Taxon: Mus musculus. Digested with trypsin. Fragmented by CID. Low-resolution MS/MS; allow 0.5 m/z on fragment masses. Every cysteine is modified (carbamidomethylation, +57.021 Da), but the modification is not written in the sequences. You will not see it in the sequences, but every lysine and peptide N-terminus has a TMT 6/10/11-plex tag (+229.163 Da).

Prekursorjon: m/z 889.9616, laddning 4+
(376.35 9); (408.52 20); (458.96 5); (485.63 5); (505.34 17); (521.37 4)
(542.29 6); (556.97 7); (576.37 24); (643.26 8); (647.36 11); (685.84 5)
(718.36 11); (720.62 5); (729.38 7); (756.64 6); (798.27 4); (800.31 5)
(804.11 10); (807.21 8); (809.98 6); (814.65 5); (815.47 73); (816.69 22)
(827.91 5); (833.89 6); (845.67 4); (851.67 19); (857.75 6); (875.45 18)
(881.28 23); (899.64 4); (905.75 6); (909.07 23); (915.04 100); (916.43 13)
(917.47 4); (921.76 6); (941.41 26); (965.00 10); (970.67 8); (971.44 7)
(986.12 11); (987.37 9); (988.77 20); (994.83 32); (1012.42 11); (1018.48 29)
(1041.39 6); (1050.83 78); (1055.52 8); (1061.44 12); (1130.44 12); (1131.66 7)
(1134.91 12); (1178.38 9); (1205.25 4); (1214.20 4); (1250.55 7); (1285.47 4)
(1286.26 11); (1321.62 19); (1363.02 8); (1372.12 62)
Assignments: 376.35 -> y1 +K; 505.34 -> y2 +E; 576.37 -> y3 +A; 647.36 -> y4 +A; 718.36 -> y5 +A; 815.47 -> y6 +P; 408.52 -> y6++; 916.43 -> y7 +T; 458.96 -> y7++; 987.37 -> y8 +A; 1214.20 -> y21++; 729.38 -> b4; 800.31 -> b5 +A; 986.12 -> b15++; 1050.83 -> b16++ +E; 1134.91 -> b18++ +PA; 1178.38 -> b19++ +S; 1372.12 -> b24++; 1130.44 -> b9 or y19++; 1321.62 -> y24++ or b23++; 917.47 -> y7 isotope
Proposed peptide: EELQAN[Deamidated]GSAPAADKEEPASGSAATPAAAEK, probability 90%
PTMs: deamidation on N6
Monoisotopic mass: 3555.8149 Da
Mass error: +0.7 ppm
Bond coverage: 15 of 29
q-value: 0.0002
Source protein: Myristoylated alanine-rich C-kinase substrate (Marcks, P26645)
Protein positions: 56-85
Protein's organism: Mus musculus
Stretches of unproven order: E1-Q4, N6-A9, P10-E15, P17-A18, G20-A22